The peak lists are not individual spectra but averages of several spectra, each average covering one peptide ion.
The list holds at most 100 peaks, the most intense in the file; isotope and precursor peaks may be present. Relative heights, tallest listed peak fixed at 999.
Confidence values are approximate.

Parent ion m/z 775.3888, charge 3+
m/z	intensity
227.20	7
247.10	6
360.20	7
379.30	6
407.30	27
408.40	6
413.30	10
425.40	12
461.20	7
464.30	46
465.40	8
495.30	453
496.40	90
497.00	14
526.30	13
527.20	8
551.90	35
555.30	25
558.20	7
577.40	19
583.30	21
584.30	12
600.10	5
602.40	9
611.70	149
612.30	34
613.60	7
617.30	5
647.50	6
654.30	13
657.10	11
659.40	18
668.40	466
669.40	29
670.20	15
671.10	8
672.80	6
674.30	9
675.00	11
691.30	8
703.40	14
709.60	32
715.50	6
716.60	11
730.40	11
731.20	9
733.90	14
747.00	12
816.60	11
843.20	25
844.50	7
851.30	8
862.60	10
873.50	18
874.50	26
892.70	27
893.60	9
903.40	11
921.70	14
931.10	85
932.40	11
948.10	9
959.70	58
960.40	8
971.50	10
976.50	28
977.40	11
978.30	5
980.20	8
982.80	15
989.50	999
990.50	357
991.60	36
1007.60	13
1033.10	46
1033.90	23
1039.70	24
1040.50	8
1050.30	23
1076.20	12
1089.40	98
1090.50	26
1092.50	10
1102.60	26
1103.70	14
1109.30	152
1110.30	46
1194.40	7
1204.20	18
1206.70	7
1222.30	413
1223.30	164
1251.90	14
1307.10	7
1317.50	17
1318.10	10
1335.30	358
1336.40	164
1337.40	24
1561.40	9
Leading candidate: VFITDDC(cam)EELIPEWLGFIK
Chance of being right: 99%
PTMs: carbamidomethylation on C7 | Chemical formula: C109H162N22O32S | Intensity explained: 80% | Cleavages seen: 9 of 18 | From protein: Heat shock protein 90 homolog (swo1, P41887) | Protein positions: 343-361 | Species: Schizosaccharomyces pombe
Assigned peaks: 407.30 (y3+) | 408.40 (y3+ M+1) | 464.30 (y4+) | 465.40 (y4+ M+1) | 495.30 (y8++) | 551.90 (y9++) | 555.30 (b9++) | 611.70 (b10++) | 668.40 (b11++) | 892.70 (y7+) | 893.60 (y7+ M+1) | 931.10 (b15++) | 959.70 (b16++) | 989.50 (y8+) | 990.50 (y8+ M+1) | 1033.10 (b17++) | 1039.70 (y17++) | 1089.40 (b18++) | 1102.60 (y9+) | 1103.70 (y9+ M+1) | 1109.30 (b9+) | 1110.30 (b9+ M+1) | 1222.30 (b10+) | 1223.30 (b10+ M+1) | 1335.30 (b11+) | 1336.40 (b11+ M+1)

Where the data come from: The sample analysed here came from Schizosaccharomyces pombe. Fragmentation was carried out by CID. MS2 resolution: low (0.5 m/z tolerance).